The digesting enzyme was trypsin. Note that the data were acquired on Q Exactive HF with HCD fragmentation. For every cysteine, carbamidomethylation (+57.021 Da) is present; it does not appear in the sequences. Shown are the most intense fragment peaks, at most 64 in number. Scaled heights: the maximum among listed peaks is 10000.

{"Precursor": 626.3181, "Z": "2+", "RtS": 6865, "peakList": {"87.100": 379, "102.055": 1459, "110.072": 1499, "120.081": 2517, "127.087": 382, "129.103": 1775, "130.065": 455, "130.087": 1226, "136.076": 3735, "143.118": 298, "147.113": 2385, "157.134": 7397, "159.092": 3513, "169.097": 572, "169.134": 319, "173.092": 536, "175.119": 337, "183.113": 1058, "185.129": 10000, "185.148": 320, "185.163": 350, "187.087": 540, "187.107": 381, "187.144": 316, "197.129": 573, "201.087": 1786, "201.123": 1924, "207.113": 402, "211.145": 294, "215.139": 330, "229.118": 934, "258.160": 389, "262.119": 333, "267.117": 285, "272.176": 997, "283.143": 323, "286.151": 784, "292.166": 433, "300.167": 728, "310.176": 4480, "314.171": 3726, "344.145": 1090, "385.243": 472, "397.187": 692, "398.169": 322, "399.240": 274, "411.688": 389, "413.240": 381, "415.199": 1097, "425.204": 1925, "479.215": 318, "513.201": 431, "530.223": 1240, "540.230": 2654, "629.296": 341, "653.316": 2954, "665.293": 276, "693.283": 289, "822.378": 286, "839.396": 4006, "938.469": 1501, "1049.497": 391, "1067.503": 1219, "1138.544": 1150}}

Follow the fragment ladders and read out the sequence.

Precursor m/z 626.3181, charge 2+, neutral mass 1250.622 Da.

y series | from C-terminus | start H2O + H+ (19.018):
y1 147.113: +128.095 = K
y2 310.176: +163.063 = Y
y3 425.204: +115.028 = D
y4 540.230: +115.026 = D
y5 653.316: +113.086 = L/I
y6 839.396: +186.080 = W
y7 938.469: +99.073 = V
y8 1067.503: +129.034 = E
y9 1138.544: +71.041 = A
Remainder from the last y ion to MH+: 113.08 = L/I

b ladder from the N-terminus, baseline proton = 1.007:
b2 185.129: +184.122 = maybe A + L/I; order not shown
b3 314.171: +129.042 = E
b4 413.240: +99.069 = V

The sequence assigned to this spectrum is LAEVWLDDYK, and its computed mass is 1250.618 Da. Caveat: nothing in these steps tells L from I.

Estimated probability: 0.99
Marked peaks:
147.113: y1
310.176: y2
425.204: y3
540.230: y4
653.316: y5
839.396: y6
938.469: y7
1067.503: y8
1138.544: y9
185.129: b2
314.171: b3
413.240: b4
129.103: y1-H2O
130.087: y1-NH3
292.166: y2-H2O
411.688: y6-NH3^2
1049.497: y8-H2O
157.134: a2
385.243: a4
173.092: internal-AE-CO
201.087: internal-AE
201.123: internal-EV-CO
229.118: internal-EV
344.145: internal-LDD
397.187: internal-EVW-H2O
399.240: internal-VWL
415.199: internal-EVW
530.223: internal-WLDD
102.055: imm(E)
136.076: imm(Y)
159.092: imm(W)